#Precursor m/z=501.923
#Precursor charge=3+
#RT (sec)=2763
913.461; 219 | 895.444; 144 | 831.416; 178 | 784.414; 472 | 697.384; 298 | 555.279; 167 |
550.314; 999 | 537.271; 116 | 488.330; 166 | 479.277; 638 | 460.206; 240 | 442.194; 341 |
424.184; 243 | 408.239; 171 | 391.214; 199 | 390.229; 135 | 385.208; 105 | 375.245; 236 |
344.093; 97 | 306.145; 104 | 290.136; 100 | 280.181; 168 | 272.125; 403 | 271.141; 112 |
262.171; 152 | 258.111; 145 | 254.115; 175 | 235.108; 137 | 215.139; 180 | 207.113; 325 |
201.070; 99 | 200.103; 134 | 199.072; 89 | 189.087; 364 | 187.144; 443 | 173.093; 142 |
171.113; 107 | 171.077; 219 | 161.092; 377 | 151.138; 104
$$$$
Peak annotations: 550.31 = y5; 479.28 = y4; 784.41 = y7; 187.14 = internal TI-CO; 272.13 = b3-H2O; 161.09 = a2; 189.09 = b2; 207.11 = internal SF-CO; 697.38 = y6; 460.21 = b5-H2O; 171.08 = b2-H2O; 913.46 = y8; 391.21 = y3-NH3; 215.14 = internal TI; 408.24 = y3; 280.18 = y2; 262.17 = y2-H2O; 258.11 = internal QE; 895.44 = y8-H2O; 235.11 = internal SF; 390.23 = y3-H2O; 200.10 = internal AQ; 271.14 = internal AAQ; 306.15 = internal SFA; 151.14 = y1; 290.14 = b3
Peptide: STTSTIESFAAQEK(+4)
How sure: 99%
Theoretical neutral mass: 1502.7402 Da
Matched intensity: 76%
Protein match: Luc7-like protein 3 (LUC7L3, O95232)
Protein positions: 174-187
Organism: Homo sapiens
Measured neutral mass: 1502.747 Da
Stretches of unproven order: S1-T2, S4-I6

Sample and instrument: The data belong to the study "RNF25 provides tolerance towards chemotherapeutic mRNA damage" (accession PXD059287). The sample analysed here came from Homo sapiens. The sample: strain: HAP1; material: cells; dose: 5 µM; time: 4 hours; extract: diGly (ubiquitin remnant) peptide enrichment. Proteins were subjected to digestion with trypsin. The spectra come from Q Exactive Plus, and fragmentation was by HCD.